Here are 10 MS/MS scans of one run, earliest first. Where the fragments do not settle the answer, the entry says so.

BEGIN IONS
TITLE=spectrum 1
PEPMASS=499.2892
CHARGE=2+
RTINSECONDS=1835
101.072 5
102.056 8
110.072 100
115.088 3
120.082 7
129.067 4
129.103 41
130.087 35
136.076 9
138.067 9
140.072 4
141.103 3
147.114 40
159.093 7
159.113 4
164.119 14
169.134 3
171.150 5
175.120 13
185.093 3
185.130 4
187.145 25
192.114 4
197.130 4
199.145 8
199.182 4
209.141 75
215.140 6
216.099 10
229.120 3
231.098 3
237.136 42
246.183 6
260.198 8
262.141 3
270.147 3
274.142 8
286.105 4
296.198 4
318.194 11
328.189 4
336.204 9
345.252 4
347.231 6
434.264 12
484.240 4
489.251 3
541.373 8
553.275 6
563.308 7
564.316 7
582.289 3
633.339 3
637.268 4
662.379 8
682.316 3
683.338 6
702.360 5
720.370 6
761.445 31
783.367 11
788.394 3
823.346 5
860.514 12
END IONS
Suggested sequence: HVVVESSLK
Match confidence: 0.99
Calculated mass: 996.5604 Da
Peak labels:
102.056,imm. E
110.072,imm. H
129.103,y1-H2O
130.087,y1-NH3
147.114,y1
171.150,int(VV-CO)
199.145,int(VV)
209.141,a2
229.120,int(VE)
237.136,b2
260.198,y2
318.194,b3-H2O
328.189,int(VVE)
336.204,b3
347.231,y3
434.264,y4
563.308,y5
564.316,b5
633.339,b6-H2O
662.379,y6
720.370,b7-H2O
761.445,y7
860.514,y8

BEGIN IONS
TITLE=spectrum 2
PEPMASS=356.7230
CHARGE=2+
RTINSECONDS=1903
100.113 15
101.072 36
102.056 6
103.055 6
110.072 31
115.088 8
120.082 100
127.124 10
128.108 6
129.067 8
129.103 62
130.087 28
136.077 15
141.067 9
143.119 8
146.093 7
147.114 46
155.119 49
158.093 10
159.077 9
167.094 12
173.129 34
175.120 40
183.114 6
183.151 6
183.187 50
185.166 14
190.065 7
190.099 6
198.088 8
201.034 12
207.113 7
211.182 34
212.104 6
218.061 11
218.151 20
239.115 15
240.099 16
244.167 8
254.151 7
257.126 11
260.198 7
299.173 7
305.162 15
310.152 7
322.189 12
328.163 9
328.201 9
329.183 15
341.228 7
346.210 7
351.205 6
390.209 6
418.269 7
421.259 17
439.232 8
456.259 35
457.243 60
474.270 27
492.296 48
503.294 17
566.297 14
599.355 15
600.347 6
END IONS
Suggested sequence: KPATPAK
Match confidence: 0.75
Alternative assignments: anything else [0.25]
Peak labels:
129.103,y1-H2O
130.087,y1-NH3
147.114,y1
218.151,y2

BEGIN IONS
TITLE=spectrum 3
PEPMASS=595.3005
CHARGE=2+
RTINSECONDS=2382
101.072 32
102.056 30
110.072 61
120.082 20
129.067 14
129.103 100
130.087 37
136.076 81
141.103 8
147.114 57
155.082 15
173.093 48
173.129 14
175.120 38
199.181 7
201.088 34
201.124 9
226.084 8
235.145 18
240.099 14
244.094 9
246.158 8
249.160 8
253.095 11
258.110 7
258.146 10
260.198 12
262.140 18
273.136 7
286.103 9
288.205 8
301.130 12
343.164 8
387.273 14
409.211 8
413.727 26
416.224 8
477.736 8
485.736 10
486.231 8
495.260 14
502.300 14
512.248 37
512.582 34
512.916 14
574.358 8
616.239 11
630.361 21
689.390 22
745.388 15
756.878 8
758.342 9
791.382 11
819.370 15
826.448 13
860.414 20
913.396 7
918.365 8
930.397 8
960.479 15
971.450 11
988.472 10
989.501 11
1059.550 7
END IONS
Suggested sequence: AEYHDLSNLK
Match confidence: 0.99
Calculated mass: 1188.5775 Da
Peak labels:
102.056,imm. E
110.072,imm. H
129.103,y1-H2O
130.087,y1-NH3
136.076,imm. Y
147.114,y1
173.093,a2
201.088,b2
260.198,y2
413.727,y7++
495.260,y8++
574.358,y5
616.239,b5
689.390,y6
826.448,y7
930.397,b8
989.501,y8
Another precursor seems to contribute: AEQDDGADVLR, charge 2, m/z 594.78; its peaks: y1 175.120, y2 288.205, y3 387.273, y4 502.300, y6 630.361, y7 745.388, y8 860.414, y9 988.472

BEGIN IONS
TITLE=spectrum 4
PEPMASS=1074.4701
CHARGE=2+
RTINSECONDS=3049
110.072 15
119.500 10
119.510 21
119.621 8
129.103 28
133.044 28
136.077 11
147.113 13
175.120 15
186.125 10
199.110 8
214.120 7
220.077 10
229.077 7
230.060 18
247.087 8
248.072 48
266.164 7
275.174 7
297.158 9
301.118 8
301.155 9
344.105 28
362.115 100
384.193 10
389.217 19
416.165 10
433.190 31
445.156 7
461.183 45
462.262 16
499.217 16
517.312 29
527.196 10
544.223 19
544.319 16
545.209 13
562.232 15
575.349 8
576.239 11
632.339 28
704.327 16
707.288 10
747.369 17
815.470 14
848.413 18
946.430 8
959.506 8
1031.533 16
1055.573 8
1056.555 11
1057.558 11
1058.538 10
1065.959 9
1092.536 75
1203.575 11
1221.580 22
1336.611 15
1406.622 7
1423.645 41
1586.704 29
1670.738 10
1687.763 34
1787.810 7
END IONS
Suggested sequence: C[Carbamidomethyl]SNVTYSDEPFTDDKNQK
Match confidence: 0.99
Calculated mass: 2146.9113 Da
Peak labels:
129.103,y1-H2O
133.044,a1
136.077,imm. Y
147.113,y1
186.125,int(NV-CO)
214.120,int(NV)
220.077,a2
230.060,b2-H2O
248.072,b2
275.174,y2
301.155,int(SNV)
344.105,b3-H2O
362.115,b3
389.217,y3
433.190,a4
461.183,b4
517.312,y4
544.223,b5-H2O
545.209,b5-NH3
562.232,b5
632.339,y5
704.327,int(PFTDDK)
707.288,b6-H2O
747.369,y6
848.413,y7
1065.959,precursor-NH3++
1092.536,y9
1203.575,y10-H2O
1221.580,y10
1336.611,y11
1406.622,y12-NH3
1423.645,y12
1586.704,y13
1670.738,y14-NH3
1687.763,y14

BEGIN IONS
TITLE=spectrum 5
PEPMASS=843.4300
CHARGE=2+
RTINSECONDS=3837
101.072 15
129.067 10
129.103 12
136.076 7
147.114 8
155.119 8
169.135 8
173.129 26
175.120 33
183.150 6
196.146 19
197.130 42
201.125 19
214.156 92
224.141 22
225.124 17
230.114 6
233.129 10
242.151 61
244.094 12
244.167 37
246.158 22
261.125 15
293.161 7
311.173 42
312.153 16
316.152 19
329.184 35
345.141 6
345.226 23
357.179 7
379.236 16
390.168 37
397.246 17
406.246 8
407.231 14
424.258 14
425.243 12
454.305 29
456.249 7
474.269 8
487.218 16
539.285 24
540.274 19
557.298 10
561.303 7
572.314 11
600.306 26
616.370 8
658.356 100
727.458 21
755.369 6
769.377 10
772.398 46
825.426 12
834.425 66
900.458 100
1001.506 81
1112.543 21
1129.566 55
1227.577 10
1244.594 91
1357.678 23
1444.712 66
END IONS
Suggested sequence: QLSIDQTGANPSEVAR
Match confidence: 0.99
Calculated mass: 1684.8380 Da
Peak labels:
101.072,a1
129.067,int(GA)
173.129,int(LS-CO)
175.120,y1
201.125,int(LS)
214.156,a2
224.141,b2-H2O
225.124,b2-NH3
230.114,int(QT)
242.151,b2
244.094,int(DQ)
246.158,y2
311.173,b3-H2O
312.153,b3-NH3
316.152,int(SID)
329.184,b3
345.141,int(DQT)
345.226,y3
357.179,int(IDQ)
424.258,b4-H2O
425.243,b4-NH3
474.269,y4
539.285,b5-H2O
540.274,b5-NH3
557.298,b5
561.303,y5
658.356,y6
755.369,y7-NH3
769.377,b7-NH3
772.398,y7
834.425,precursor-H2O++
900.458,y9
1001.506,y10
1112.543,y11-NH3
1129.566,y11
1227.577,y12-NH3
1244.594,y12
1357.678,y13
1444.712,y14

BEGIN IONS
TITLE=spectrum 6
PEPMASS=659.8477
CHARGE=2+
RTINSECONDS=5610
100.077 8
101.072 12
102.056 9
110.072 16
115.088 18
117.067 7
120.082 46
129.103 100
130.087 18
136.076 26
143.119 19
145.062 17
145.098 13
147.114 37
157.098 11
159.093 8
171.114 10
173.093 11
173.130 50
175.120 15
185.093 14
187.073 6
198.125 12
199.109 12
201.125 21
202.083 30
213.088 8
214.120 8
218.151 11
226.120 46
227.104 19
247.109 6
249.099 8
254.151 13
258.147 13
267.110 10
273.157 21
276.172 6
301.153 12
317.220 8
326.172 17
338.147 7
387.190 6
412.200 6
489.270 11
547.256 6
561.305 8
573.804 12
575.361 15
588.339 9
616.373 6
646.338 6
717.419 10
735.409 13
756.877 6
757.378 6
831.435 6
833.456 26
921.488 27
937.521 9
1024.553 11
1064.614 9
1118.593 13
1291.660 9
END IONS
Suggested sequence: ATPQWFVNVEK
Match confidence: 0.99
Calculated mass: 1317.6717 Da
Peak labels:
101.072,imm. Q
102.056,imm. E
120.082,imm. F
129.103,y1-H2O
130.087,y1-NH3
145.098,a2
147.114,y1
159.093,imm. W
173.093,b2
258.147,y2-H2O
412.200,int(PQW)
489.270,y4
573.804,y9++
588.339,y5
735.409,y6
921.488,y7

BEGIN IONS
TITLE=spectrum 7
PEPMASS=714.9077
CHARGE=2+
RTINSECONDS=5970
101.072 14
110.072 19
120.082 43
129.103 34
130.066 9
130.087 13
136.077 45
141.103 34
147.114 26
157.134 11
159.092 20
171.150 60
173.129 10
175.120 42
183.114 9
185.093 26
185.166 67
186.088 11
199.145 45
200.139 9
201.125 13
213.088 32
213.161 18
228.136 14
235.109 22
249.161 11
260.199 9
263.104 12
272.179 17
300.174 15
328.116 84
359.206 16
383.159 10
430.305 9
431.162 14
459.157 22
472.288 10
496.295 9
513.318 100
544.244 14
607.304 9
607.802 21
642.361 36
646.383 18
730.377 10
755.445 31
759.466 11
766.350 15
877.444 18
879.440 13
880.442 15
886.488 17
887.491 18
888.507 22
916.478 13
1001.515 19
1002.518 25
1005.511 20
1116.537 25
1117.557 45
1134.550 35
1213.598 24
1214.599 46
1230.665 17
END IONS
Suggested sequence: VVLNDELSEGLIK
Match confidence: 0.99
Calculated mass: 1427.7872 Da
Peak labels:
129.103,y1-H2O
130.087,y1-NH3
147.114,y1
171.150,a2
199.145,b2
260.199,y2
430.305,y4
646.383,y6
759.466,y7
888.507,y8
1230.665,y11

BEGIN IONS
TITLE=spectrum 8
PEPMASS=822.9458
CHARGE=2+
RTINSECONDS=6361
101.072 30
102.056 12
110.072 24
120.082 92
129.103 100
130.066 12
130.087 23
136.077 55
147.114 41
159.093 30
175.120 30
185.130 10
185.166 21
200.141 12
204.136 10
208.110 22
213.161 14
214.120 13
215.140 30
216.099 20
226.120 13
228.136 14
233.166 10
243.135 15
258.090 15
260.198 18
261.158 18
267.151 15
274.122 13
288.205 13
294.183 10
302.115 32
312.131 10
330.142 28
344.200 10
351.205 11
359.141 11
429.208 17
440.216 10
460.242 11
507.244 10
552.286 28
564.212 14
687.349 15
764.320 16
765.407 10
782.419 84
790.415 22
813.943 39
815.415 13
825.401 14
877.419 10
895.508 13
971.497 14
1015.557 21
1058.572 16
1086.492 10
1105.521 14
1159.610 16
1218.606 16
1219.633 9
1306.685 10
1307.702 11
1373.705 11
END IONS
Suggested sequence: QPIFTYIPPNGELR
Match confidence: 0.99
Calculated mass: 1643.8671 Da
Peak labels:
101.072,a1
102.056,imm. E
120.082,imm. F
136.077,imm. Y
175.120,y1
208.110,b2-H2O
226.120,b2
288.205,y2
782.419,y7
813.943,precursor-H2O++
895.508,y8
1058.572,y9
1159.610,y10
1306.685,y11

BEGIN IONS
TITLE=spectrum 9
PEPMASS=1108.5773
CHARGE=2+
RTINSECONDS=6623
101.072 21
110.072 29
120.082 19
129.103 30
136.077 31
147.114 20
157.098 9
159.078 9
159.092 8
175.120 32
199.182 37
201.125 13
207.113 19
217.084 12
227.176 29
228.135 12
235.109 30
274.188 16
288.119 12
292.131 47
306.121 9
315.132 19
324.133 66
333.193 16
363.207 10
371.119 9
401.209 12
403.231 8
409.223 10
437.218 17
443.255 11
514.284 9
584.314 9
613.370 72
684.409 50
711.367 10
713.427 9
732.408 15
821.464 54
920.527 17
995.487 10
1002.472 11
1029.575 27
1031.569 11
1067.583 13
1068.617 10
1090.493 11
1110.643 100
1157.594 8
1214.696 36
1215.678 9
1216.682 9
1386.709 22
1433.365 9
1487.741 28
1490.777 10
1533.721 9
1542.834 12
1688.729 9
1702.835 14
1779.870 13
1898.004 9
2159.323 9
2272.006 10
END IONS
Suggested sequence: IITDASQTGDFFVHAPIEVR
Match confidence: 0.99
Calculated mass: 2215.1273 Da
Peak labels:
101.072,imm. Q
110.072,imm. H
120.082,imm. F
175.120,y1
199.182,a2
227.176,b2
274.188,y2
288.119,int(TDA)
403.231,y3
443.255,b4
514.284,b5
613.370,y5
684.409,y6
711.367,b7-H2O
821.464,y7
920.527,y8
995.487,y18++
1002.472,b10
1067.583,y9
1386.709,y12
1487.741,y13
1702.835,y15

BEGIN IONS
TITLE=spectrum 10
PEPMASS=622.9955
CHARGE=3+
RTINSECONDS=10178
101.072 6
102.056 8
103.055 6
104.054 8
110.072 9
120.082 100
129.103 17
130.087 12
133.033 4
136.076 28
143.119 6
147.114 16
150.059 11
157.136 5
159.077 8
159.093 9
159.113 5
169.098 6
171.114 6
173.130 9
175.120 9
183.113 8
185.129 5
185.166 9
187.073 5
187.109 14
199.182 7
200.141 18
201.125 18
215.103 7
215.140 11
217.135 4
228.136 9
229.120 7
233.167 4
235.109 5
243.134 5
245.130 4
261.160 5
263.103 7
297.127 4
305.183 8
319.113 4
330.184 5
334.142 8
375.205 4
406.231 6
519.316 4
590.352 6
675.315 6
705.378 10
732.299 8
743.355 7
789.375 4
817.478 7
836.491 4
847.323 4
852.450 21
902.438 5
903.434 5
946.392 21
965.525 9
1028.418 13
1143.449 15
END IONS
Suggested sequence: NLFGGGENLIFDAITGTK
Match confidence: 0.99
Calculated mass: 1865.9523 Da
Peak labels:
102.056,imm. E
120.082,imm. F
129.103,y1-H2O
130.087,y1-NH3
147.114,y1
200.141,a2
228.136,b2
305.183,y3
334.142,int(FDA)
375.205,b3
406.231,y4
519.316,y5
590.352,y6
675.315,b7
705.378,y7
852.450,y8
902.438,b9
903.434,b9 iso1
965.525,y9

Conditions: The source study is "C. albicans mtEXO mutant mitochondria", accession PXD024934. Sample organism: Candida albicans. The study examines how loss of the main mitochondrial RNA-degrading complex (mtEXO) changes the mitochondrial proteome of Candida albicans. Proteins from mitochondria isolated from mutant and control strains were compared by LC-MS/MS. Sample conditions: material: isolated mitochondria; extract: FASP trypsin digest. Digestion: trypsin. Acquisition: HCD on LTQ Orbitrap Elite.